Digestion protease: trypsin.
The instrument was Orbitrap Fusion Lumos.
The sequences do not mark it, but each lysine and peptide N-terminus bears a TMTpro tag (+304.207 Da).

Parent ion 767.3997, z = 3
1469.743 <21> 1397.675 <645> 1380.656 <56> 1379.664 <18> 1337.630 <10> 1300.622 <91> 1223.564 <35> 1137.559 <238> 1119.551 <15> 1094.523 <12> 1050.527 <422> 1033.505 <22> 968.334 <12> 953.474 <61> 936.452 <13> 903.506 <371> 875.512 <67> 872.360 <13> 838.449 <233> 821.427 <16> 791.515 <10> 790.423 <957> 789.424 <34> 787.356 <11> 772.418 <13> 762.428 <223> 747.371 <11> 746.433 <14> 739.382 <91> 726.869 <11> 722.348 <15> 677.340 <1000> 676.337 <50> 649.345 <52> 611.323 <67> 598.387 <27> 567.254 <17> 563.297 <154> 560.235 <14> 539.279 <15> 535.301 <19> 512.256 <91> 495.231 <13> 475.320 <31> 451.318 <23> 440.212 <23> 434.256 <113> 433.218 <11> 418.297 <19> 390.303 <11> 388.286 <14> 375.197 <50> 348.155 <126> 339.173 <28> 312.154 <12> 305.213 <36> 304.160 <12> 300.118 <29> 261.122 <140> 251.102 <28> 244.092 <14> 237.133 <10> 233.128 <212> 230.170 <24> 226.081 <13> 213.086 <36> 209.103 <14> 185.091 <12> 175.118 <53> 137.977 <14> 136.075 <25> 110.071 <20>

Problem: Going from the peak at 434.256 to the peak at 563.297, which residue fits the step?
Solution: The residue matching the gap of 129.041 is glutamate (E), residue mass 129.043.

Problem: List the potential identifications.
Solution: EENLIPYSPDVQVHAER - 0.99

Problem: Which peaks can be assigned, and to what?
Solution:
110.07 Imm-H
136.08 Imm-Y
175.12 y1
185.09 SP internal
209.10 HA internal
213.09 PD internal
226.08 EN-H2O internal
233.13 PY-CO internal
237.13 VH internal
244.09 EN internal
251.10 YS internal
261.12 PY internal
300.12 SPD internal
304.16 y2
305.21 cleaved tag
312.15 PDV internal
348.16 PYS internal
375.20 y3
434.26 b1
440.21 PDVQ internal
495.23 y4-NH3
512.26 y4
535.30 a2
539.28 PDVQV internal
560.24 PYSPD internal
563.30 b2
611.32 y5
649.35 a3
676.34 PDVQVH internal
677.34 b3
722.35 y6-NH3
739.38 y6
747.37 y13-NH3²⁺
762.43 a4
772.42 b4-H2O
790.42 b4
821.43 y7-NH3
838.45 y7
875.51 a5
903.51 b5
936.45 y8-NH3
953.47 y8
1033.51 y9-NH3
1050.53 y9
1119.55 y10-H2O
1137.56 y10
1300.62 y11
1379.66 y12-H2O
1380.66 y12-NH3
1397.68 y12

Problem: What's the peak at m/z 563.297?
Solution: At m/z 563.297 the ion is b2, which denotes the first 2 residues (EE), charge 1+.

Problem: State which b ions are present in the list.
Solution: b1, b2, b3, b4 and b5.

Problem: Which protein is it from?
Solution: ER membrane protein complex subunit 1 (Emc1, Q8C7X2), residues 896 to 912.